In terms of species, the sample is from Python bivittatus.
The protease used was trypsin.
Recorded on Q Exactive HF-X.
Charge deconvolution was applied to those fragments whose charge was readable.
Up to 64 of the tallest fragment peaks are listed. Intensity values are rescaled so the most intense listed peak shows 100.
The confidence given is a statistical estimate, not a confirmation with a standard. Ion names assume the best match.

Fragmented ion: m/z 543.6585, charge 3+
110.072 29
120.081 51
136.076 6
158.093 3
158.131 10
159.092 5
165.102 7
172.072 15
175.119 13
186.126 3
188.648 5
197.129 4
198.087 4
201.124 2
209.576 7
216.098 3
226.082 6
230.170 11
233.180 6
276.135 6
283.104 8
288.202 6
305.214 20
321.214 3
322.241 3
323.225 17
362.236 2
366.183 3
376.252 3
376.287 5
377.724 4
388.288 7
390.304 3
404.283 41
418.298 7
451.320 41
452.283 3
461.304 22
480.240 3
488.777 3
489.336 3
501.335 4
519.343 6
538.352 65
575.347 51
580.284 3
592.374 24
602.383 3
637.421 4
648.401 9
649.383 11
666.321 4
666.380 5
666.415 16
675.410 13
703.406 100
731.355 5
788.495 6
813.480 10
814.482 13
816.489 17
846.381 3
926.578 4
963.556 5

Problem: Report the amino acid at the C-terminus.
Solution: Lysine (K)

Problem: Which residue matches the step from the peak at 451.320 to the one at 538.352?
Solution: They sit 87.032 apart, and that matches serine (S) (residue mass 87.032).

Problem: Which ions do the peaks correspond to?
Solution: y1 451.320, y2 538.352, y3 666.415, y4 813.480, b1 404.283, b2 461.304, b3 575.347, b4 703.406, b5 816.489, b6 963.556, y3-18 648.401, y3-17 649.383, a1 376.287, a4 675.410, a5 788.495, int(GN) 172.072, int(QS-18) 198.087, int(QS) 216.098, int(FQ) 276.135, immonium F 120.081, tag ion 305.214

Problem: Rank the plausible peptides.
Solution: [TMTpro]-VGNQIFQSK[TMTpro]
Conf.: almost certain
Other contenders: none

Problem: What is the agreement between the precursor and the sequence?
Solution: With a calculated m/z of 543.6587, the error comes to -0.4 ppm.

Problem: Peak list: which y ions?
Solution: y1, y2, y3 and y4.